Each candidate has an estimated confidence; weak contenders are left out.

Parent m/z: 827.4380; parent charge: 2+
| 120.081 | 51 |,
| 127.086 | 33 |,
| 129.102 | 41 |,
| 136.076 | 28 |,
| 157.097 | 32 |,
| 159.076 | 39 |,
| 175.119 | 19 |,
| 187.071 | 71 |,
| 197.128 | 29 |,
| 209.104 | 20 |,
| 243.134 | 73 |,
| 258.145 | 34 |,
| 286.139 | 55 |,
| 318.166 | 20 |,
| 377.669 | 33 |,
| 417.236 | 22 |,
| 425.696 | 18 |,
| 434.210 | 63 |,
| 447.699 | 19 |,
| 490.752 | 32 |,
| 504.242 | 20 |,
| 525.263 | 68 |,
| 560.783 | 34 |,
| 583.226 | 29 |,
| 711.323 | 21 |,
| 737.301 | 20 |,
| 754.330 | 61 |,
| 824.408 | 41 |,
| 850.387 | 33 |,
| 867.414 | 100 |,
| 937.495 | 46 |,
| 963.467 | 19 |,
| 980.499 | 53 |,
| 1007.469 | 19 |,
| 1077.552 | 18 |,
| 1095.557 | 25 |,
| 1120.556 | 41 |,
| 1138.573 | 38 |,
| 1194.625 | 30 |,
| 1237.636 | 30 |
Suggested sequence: AHDMQK[+43.0058]LISAVVGEL, probability 90%
Modifications: carbamylation on K6
Calculated mass: 1652.8556 Da
Precursor error: +3.5 ppm
Share of listed intensity explained: 71%
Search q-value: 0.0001
Annotation:
int VG-CO: 129.10
int VG: 157.10
int SA: 159.08
int GE: 187.07
b2+: 209.10
y2-H2O+: 243.13
int SAV: 258.15
int VGE: 286.14
y3+: 318.17
y4+: 417.24
b7-NH3++: 425.70
b7++: 434.21
b8++: 490.75
b9-H2O++: 525.26
b10-H2O++: 560.78
b5+: 583.23
b6-NH3+: 737.30
b6+: 754.33
b7-NH3+: 850.39
b7+: 867.41
b8-NH3+: 963.47
b8+: 980.50
b10-H2O+: 1120.56
b10+: 1138.57
b11+: 1237.64

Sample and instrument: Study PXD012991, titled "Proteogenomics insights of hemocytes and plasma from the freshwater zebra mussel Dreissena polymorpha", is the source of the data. Sample source (organism): Dreissena polymorpha. Protease used: trypsin. Instrument = Q Exactive.